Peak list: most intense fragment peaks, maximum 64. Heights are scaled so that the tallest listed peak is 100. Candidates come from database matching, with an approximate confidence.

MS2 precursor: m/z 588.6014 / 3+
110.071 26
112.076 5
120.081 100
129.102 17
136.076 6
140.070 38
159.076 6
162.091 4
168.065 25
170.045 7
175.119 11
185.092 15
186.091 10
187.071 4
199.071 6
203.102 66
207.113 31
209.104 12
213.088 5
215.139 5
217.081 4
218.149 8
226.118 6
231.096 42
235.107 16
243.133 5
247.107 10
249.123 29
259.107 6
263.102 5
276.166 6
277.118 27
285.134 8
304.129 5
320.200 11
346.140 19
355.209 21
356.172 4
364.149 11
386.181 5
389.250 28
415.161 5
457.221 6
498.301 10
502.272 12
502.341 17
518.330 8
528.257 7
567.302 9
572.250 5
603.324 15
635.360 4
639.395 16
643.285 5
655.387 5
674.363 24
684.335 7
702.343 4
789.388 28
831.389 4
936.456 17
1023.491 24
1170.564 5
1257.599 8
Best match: TEFESFSFDATFHAK
Conf.: 0.99
Mods: none; Formula: C82H110N18O26; Theoretical neutral mass: 1762.7839 Da; Backbone bonds with an ion: 11 of 14; Protein's organism: Homo sapiens; Precursor neutral mass: 1762.782 Da; Order not shown by the fragments: T1-E2, F3-E4, A14-K15
Peaks accounted for: {"110.071": "immonium H", "120.081": "immonium F", "129.102": "y1-H2O", "159.076": "internal DA-CO", "187.071": "internal DA", "199.071": "internal ES-H2O", "203.102": "a2", "207.113": "internal SF-CO", "209.104": "internal HA", "213.088": "b2-H2O", "217.081": "internal ES", "218.149": "y2", "231.096": "b2", "235.107": "internal SF", "243.133": "y4-NH3^2", "249.123": "internal TF", "259.107": "internal EF-H2O", "263.102": "internal FD", "277.118": "internal EF", "285.134": "internal FH", "346.140": "internal FES-H2O", "355.209": "y3", "356.172": "internal FHA", "364.149": "internal FES", "386.181": "internal TFH", "457.221": "internal ATFH", "502.272": "y4", "603.324": "y5", "674.363": "y6", "789.388": "y7", "936.456": "y8", "1023.491": "y9", "1170.564": "y10", "1257.599": "y11"}

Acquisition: Species: Homo sapiens. Fragmentation by HCD.